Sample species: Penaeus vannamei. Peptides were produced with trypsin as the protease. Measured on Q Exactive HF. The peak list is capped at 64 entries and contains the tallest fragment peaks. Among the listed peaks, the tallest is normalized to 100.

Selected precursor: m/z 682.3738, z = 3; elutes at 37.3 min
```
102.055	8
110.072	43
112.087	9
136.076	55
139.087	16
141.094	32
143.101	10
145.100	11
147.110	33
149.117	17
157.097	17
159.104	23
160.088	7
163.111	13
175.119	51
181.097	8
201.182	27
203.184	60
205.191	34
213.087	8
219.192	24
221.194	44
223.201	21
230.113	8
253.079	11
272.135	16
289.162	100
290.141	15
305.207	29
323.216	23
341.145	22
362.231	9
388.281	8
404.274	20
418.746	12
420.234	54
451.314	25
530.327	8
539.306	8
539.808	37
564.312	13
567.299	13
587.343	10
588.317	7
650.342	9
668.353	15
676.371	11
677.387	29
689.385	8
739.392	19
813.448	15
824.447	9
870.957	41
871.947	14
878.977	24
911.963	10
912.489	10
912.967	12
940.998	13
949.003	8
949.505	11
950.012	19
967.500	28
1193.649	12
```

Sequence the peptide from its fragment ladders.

The precursor appears at m/z 682.3738 with charge 3+; its neutral mass is 2044.100 Da.

With water plus a proton (19.018) as the starting point, the y ladder from the C-terminus reads:
y1 175.119: +156.101 = R
y2 289.162: +114.043 = N
y? 1193.649: +904.487 = unidentified residues
Intact peptide (MH+) less the final y ion: 851.46 = unidentified residues

The b ions, taken from the N-terminus, build up from a proton (1.007):
b1 420.234: +419.227 = D with the terminal +304.21
b2 567.299: +147.065 = F
b3 668.353: +101.054 = T
b4 739.392: +71.039 = A
b6 967.500: +228.108 = a mass that would fit D + L/I, or E + V, or M + P

Across the two ladders, b 739.392 to the complement of y 1193.649: 113.07 = L/I
Across the two ladders, b 967.500 to the complement of y 1193.649: 115.03 = D
Across the two ladders, b 967.500 to the complement of y 289.162: 789.45 = unidentified residues

That gives (+304.21)-DFTALD<789.45>NR; these steps do not settle the rest. L stands for leucine or isoleucine, which have the same mass.

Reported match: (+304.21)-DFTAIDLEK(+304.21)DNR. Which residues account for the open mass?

Gap 789.45 -> LEK(+304.21)D (789.454)
Calculated mass 2044.105 Da; observed 2044.100 Da.

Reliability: 0.99
Fragment ions:
| m/z | ion |
|---|---|
| 289.162 | y2 |
| 420.234 | b1 |
| 175.119 | y1 |
| 539.808 | y6^2 |
| 967.500 | b6 |
| 878.977 | b10^2 |
| 739.392 | b4 |
| 272.135 | y2-NH3 |
| 813.448 | y11^2 |
| 668.353 | b3 |
| 567.299 | b2 |
| 1193.649 | y7 |
| 418.746 | y4^2 |
| 676.371 | precursor-H2O^3 |
| 949.505 | b6-H2O |
| 112.087 | Imm-R-NH3 |
| 650.342 | b3-H2O |
| 102.055 | Imm-E |
| 539.306 | a2 |
| 689.385 | y9^2 |
| 588.317 | y7-H2O^2 |